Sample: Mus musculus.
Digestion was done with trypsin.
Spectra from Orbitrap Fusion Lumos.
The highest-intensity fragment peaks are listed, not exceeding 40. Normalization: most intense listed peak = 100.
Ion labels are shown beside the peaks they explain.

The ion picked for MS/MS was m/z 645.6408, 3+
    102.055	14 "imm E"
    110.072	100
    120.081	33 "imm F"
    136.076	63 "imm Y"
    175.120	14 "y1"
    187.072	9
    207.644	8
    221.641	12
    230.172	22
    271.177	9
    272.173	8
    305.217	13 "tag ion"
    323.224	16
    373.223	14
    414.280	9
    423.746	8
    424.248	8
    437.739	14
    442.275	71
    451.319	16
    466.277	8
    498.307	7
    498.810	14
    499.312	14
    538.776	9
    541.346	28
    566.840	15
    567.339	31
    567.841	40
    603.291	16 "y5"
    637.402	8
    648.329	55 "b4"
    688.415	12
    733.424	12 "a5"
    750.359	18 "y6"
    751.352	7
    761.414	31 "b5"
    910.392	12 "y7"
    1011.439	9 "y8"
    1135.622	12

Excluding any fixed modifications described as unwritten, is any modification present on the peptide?
Yes: a TMTpro tag on the N-terminus and carbamidomethylation on C8.

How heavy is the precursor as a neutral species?
That works out to 1933.901 Da: (m/z − 1.00728) × 3.

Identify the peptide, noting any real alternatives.
[TMTpro]-NDGGIYTC[Carbamidomethyl]FAENNR
P(correct): 0.99

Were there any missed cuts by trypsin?
None present.

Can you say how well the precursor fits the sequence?
Since the calculated m/z is 645.6377, the error works out to +4.8 ppm.

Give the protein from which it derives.
Contactin-1 (Cntn1, P12960), residues 477 to 490.